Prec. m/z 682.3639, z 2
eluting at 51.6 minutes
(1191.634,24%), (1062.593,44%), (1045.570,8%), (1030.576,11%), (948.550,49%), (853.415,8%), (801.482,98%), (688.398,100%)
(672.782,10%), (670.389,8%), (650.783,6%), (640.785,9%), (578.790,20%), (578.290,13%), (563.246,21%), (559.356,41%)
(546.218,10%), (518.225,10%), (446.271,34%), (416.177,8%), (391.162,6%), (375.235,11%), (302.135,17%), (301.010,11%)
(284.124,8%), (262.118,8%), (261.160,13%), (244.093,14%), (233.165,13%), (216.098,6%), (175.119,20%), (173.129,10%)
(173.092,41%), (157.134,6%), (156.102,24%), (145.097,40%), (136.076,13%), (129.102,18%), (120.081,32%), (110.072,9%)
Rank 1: TAENFIELAK[+72.0211]R, 0.90
Elemental formula: C60H98N16O20; Error: -0.8 ppm; Explained intensity: 79%; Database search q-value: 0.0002; Residues the ladder does not order: T1-A2
Peak annotations: imm F 120.081 | a2 145.097 | b2 173.092 | y1 175.119 | EN-CO internal 216.098 | FI-CO internal 233.165 | EN internal 244.093 | FI internal 261.160 | NF internal 262.118 | b3-H2O 284.124 | b3 302.135 | y2 375.235 | ENF internal 391.162 | b4 416.177 | y3 446.271 | b5-NH3 546.218 | y4 559.356 | b5 563.246 | y5-H2O 670.389 | y5 688.398 | y6 801.482 | y7 948.550 | y8-NH3 1045.570 | y8 1062.593 | y9 1191.634

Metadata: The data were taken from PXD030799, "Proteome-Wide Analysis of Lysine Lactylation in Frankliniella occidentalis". The specimen is from Frankliniella sp. BIOUG14947-G11. Whole thrips ground in liquid nitrogen, urea lysis, TCA precipitation, trypsin digestion, anti-L-lactyllysine antibody immunoaffinity enrichment; nanoLC reversed-phase C18, 60 min gradient, Orbitrap data-dependent MS/MS (HCD). The sample: material: whole insect; extract: anti-lactyllysine immunoaffinity enrichment. Protein cleavage by trypsin. MS/MS on Q Exactive HF, fragmentation by HCD.